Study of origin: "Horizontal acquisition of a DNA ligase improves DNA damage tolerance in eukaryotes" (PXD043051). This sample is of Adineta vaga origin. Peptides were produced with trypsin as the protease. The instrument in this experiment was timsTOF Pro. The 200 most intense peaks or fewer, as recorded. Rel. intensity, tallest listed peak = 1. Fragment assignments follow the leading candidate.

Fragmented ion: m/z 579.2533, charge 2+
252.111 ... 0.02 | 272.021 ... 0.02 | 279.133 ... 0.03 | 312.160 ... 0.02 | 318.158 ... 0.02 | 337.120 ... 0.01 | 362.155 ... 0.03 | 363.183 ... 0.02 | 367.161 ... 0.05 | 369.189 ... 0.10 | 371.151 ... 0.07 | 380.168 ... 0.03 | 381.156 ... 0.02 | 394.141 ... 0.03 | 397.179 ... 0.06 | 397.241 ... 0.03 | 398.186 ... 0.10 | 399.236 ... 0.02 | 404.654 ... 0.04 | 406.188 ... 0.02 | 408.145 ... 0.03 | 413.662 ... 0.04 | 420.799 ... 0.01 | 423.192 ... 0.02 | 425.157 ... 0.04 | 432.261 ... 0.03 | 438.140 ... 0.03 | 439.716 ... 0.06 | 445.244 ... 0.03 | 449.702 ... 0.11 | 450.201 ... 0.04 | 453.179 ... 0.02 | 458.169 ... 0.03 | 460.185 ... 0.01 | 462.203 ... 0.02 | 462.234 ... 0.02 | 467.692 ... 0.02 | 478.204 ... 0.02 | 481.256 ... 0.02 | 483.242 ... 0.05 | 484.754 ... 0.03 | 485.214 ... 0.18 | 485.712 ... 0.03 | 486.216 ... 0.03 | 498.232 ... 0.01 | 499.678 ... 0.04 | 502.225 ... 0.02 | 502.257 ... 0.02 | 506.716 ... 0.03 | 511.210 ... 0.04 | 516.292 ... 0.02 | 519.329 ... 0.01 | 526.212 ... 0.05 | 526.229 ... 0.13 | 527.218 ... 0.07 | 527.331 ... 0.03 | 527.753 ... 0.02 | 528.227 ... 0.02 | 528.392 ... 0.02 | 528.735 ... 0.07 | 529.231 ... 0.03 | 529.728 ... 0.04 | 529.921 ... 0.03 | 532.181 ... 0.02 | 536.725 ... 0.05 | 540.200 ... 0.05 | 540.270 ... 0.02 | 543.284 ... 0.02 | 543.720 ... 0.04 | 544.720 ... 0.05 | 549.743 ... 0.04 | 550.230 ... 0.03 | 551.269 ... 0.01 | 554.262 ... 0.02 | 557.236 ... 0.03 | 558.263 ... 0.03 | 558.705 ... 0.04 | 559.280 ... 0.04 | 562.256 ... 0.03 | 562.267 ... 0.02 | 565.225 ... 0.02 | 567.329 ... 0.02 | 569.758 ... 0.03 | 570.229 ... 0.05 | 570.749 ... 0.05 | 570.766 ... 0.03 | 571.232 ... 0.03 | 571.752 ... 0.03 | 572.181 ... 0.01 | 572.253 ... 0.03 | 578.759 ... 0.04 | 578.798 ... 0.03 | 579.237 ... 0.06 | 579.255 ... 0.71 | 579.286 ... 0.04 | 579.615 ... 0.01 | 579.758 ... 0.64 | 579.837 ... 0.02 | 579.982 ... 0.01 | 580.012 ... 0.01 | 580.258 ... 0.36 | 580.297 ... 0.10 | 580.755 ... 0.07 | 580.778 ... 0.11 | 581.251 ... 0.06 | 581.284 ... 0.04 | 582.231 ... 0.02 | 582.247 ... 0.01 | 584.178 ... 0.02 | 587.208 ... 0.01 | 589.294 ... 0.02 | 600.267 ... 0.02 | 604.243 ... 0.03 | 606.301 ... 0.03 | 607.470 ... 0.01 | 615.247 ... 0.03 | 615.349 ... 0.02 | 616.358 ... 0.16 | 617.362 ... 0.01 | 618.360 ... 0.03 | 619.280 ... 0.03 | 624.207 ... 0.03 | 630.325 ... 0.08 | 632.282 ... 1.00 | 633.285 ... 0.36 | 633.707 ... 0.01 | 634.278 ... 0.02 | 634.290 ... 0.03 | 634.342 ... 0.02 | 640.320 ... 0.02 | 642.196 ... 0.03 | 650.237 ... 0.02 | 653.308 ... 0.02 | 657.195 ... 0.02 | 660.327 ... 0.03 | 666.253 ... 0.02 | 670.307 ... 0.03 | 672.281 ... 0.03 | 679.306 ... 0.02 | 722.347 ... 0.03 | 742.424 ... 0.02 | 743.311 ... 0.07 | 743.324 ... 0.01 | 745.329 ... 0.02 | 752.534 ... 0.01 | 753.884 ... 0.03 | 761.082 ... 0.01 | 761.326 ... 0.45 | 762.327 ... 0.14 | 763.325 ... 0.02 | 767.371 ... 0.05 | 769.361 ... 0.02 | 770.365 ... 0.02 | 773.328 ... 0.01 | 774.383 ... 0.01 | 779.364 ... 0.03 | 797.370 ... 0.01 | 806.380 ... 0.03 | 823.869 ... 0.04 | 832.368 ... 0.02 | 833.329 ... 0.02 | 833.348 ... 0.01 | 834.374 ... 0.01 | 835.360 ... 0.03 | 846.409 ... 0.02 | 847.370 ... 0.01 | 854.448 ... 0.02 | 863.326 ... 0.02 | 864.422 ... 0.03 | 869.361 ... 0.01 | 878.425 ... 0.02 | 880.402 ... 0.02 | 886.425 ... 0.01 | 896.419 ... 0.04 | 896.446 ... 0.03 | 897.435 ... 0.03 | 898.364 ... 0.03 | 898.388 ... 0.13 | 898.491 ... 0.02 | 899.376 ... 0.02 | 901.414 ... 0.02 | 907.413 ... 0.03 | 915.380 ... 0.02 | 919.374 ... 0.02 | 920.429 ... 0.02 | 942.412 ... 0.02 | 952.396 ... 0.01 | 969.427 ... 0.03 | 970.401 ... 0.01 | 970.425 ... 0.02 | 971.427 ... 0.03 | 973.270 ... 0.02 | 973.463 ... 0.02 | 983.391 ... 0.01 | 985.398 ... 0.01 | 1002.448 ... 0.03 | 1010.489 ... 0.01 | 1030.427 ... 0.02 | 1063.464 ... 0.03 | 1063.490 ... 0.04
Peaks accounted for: a4 at 369.19, b4 at 397.18, y3 at 406.19, y7²⁺ at 449.70, y7²⁺ M+1 at 450.20, internal PEC[Carbamidomethyl]A at 458.17, y8²⁺ at 485.21, y8²⁺ M+1 at 485.71, y8²⁺ M+2 at 486.22, a5 at 498.23, b5 at 526.23, y9²⁺ at 528.74, p-NH3²⁺ at 570.75, p²⁺ at 579.26, p²⁺ M+1 at 579.76, y5-NH3 at 615.25, y5 at 632.28, y5 M+1 at 633.29, y5 M+2 at 634.29, y6-H2O at 743.31, y6 at 761.33, y6 M+1 at 762.33, y6 M+2 at 763.33, y7 at 898.39, y8-NH3 at 952.40, y8 at 969.43, y8 M+1 at 970.43, b9 at 983.39
Ranking: {"TSAHEPEC[Carbamidomethyl]AR": "99%"}
Mods: carbamidomethylation on C8
Chemical formula: C45H72N16O18S
Theoretical neutral mass: 1156.4931 Da
Mass error: -0.9 ppm
Bonds covered: 7 of 9
Measured neutral mass: 1156.492 Da
Order not fixed by the main ion series: P6-E7, C8-A9